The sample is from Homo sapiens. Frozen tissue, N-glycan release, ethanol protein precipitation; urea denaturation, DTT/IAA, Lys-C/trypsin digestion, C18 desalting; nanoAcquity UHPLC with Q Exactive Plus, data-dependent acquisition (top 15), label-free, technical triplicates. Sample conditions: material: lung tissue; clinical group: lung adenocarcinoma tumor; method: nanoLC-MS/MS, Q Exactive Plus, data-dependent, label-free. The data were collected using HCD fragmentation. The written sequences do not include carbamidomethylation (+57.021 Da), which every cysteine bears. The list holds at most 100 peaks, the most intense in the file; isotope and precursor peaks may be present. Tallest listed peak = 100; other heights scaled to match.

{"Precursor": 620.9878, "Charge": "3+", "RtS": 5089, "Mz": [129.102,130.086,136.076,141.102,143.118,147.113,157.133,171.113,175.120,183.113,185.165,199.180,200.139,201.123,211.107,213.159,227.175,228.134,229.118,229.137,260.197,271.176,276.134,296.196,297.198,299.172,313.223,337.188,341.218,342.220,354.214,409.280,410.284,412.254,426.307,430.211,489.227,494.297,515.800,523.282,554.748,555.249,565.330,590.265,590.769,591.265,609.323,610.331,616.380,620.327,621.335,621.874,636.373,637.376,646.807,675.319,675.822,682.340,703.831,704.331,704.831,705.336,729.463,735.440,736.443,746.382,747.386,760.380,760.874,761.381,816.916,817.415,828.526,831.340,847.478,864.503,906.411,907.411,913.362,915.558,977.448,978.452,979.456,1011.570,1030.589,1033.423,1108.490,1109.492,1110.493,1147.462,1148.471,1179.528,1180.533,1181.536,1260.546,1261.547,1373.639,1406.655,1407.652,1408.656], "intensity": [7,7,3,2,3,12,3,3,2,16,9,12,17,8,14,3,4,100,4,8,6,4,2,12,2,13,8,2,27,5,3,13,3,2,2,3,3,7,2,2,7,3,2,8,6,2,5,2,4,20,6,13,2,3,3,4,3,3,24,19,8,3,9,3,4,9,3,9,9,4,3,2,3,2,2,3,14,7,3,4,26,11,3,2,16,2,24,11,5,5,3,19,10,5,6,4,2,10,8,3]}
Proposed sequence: LNLIGGLAMACHDSFLK via the M+1 peak, fairly confident, 90%
Molecular formula: C82H134N22O23S2
Theoretical neutral mass: 1858.9434 Da
From protein: Protein S100-A11 (S100A11, P31949)
Location: 81-97
Taxon: Homo sapiens
Peak annotations:
228.134,b2
341.218,b3
977.448,y8
703.831,y13++
1108.490,y9
1179.528,y10
704.331,y13++ iso1
200.139,a2
211.107,b2-NH3
906.411,y7
299.172,internal-GGLA
147.113,y1
199.180,internal-LI-CO
1109.492,y9 iso1
978.452,y8 iso1
1180.533,y10 iso1
1406.655,y13
760.380,y14++
746.382,y6
590.265,y10++
1407.652,y13 iso1
313.223,a3
704.831,y13++ iso2
229.137,b2 iso1
129.102,y1-H2O
494.297,y4
907.411,y7 iso1
130.086,y1-NH3
554.748,y9++
260.197,y2
590.769,y10++ iso1
609.323,y5
1181.536,y10 iso2
1110.493,y9 iso2
342.220,b3 iso1
736.443,b8-NH3 iso1
675.319,y12++
227.175,internal-LI
979.456,y8 iso2
555.249,y9++ iso1
675.822,y12++ iso1
171.113,internal-IG
747.386,y6 iso1
489.227,y8++
735.440,b8-NH3
1408.656,y13 iso2
646.807,y11++
705.336,y13++ iso3
143.118,internal-IG-CO
816.916,y15++
817.415,y15++ iso1
610.331,y5 iso1
591.265,y10++ iso2